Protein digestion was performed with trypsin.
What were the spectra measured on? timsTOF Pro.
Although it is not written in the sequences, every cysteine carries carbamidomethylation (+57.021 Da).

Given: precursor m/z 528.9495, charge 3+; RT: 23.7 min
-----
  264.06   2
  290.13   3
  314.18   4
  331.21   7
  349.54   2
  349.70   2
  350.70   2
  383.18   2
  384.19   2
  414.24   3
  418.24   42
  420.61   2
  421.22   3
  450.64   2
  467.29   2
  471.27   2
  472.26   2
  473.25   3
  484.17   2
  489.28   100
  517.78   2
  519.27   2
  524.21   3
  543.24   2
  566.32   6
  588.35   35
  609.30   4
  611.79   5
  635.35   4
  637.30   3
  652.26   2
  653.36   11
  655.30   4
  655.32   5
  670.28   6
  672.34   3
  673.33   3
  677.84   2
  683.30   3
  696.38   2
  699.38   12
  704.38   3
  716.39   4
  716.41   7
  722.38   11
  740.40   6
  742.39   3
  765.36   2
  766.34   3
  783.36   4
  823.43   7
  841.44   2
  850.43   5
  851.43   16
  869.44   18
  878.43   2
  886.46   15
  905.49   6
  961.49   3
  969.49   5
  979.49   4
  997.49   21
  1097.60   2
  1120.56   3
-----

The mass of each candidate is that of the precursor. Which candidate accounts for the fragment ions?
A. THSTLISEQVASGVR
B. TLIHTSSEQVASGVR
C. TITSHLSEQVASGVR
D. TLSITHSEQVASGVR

Option B: TLIHTSSEQVASGVR.

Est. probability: 0.99
Fragment assignments: y_3 331.21, y_4 418.24, y_5 489.28, y_6 588.35, y_7 716.41, y_11 1120.56, y_14(2+) 742.39, b_5 566.32, b_6 653.36, b_7 740.40, b_8 869.44, b_9 997.49, y_3-NH3 314.18, y_5-H2O 471.27, y_5-NH3 472.26, y_7-NH3 699.38, y_7-H2O(2+) 349.70, b_6-H2O 635.35, b_7-H2O 722.38, b_8-H2O 851.43, b_9-H2O 979.49, a_8 841.44